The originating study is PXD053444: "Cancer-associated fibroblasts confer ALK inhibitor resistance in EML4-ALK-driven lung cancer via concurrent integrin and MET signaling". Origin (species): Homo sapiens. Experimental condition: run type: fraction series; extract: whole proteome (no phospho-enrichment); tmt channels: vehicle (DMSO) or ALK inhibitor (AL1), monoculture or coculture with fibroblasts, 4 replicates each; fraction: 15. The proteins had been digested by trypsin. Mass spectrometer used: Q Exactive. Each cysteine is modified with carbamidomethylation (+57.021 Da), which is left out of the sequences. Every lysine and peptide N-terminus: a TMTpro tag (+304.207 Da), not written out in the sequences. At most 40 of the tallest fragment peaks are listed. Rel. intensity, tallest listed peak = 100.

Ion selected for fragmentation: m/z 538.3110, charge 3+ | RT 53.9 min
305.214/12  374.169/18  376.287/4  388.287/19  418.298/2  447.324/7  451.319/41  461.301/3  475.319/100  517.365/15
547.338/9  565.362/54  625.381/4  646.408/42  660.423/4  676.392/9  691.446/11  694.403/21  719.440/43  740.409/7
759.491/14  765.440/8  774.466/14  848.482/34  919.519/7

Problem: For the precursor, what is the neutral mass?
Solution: The value is 1611.911 Da, the product of (m/z − 1.00728) and 3.

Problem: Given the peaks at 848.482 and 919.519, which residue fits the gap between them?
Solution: The step is 71.037; alanine (A) has residue mass 71.037 and matches it.

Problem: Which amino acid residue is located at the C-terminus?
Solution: K (lysine).

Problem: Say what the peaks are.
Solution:
451.319 y1 +K
565.362 y2 +N
694.403 y3 +E
765.440 y4 +A
475.319 b2 +GL
719.440 b4 +PF
848.482 b5 +E
919.519 b6 +A
676.392 y3-H2O
447.324 a2
691.446 a4
374.169 internal PFE
305.214 whole tag

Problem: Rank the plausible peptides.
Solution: GLPFEAENK, probability 0.99

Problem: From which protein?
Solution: RNA-binding protein 12 (RBM12, Q9NTZ6), residues 436 to 444.

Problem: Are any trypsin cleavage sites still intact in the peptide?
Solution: It has none.

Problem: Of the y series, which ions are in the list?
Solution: y1, y2, y3 and y4.

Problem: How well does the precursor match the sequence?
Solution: By calculation the m/z is 538.3112, which means an error of -0.4 ppm.